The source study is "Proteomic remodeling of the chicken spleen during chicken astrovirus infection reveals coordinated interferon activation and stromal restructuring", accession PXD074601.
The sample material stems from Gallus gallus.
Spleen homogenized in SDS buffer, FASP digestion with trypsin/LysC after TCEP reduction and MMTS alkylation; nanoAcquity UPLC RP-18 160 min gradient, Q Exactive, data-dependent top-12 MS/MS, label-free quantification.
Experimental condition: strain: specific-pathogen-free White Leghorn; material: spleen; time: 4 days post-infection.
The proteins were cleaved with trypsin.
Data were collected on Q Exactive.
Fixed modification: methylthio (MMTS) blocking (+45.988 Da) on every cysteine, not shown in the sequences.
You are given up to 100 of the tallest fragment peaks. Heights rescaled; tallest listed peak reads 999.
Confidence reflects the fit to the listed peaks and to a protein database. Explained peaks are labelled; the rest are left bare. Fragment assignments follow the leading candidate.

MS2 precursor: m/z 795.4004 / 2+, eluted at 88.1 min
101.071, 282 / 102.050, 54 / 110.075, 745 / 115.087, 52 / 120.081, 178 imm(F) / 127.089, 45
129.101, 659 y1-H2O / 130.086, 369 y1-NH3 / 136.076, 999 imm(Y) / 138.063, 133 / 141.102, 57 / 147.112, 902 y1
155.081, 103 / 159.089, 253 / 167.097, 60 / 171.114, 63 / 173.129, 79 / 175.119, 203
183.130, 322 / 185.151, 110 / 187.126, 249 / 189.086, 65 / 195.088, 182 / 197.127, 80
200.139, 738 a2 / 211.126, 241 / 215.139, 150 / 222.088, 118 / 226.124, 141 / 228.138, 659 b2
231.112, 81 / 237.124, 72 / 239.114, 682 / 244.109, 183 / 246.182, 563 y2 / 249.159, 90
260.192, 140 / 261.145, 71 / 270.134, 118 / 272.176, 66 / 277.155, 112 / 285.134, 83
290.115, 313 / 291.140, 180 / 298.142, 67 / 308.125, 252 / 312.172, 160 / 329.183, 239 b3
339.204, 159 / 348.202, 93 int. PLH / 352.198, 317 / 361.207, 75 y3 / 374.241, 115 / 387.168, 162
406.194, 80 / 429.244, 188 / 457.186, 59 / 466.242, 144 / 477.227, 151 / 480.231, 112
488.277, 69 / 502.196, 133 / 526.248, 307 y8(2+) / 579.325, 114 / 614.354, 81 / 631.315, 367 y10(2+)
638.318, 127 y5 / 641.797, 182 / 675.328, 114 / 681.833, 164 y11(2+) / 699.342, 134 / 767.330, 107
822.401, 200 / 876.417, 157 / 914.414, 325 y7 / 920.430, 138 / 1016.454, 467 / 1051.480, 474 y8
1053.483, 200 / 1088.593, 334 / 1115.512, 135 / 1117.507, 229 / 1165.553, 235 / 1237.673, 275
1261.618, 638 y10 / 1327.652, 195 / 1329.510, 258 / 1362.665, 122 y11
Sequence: NLTPLHFENYDVK
Probability correct: 99%
Alternative assignments: none
Formula: C73H108N18O22; Theoretical neutral mass: 1588.7886 Da; Precursor mass error: -1.5 ppm; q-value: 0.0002; Organism: Gallus gallus; Observed mass: 1588.786 Da; Residues the ladder does not order: N1-L2, P4-L5, F7-E8, N9-Y10